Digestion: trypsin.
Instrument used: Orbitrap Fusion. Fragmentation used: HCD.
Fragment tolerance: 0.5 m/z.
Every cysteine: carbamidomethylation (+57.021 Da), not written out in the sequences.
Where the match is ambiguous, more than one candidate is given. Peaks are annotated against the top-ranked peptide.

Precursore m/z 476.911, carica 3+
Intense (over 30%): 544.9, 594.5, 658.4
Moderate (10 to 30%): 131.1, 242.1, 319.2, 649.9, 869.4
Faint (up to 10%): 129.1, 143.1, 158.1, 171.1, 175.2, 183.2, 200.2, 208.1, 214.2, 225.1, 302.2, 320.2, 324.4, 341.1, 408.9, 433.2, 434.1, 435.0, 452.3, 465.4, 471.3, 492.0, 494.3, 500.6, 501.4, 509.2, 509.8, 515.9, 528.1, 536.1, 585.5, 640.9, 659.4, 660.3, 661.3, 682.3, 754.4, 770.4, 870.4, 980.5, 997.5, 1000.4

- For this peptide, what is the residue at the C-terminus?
  R, that is, arginine.

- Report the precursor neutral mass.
  In daltons, 1427.711, from (m/z − 1.00728) × 3.

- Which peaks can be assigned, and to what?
    175.2 y1
  319.2 y3
  660.3 y6
  452.3 y8^2
  544.9 y10^2
  594.5 y11^2
  658.4 y12^2
  242.1 b2
  225.1 b2-NH3
  661.3 y6 13C

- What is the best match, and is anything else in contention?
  {"IQVANSRPEDSGR": 0.99}

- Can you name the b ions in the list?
  b2.

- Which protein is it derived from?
  CDC48 family AAA ATPase (HKX05_11800, A0A7Y7URY0, Sphingomonas sanguinis), residues 11 to 23 (shared; other genes: 4).

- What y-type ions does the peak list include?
  y1, y3, y6, y8, y10, y11 and y12.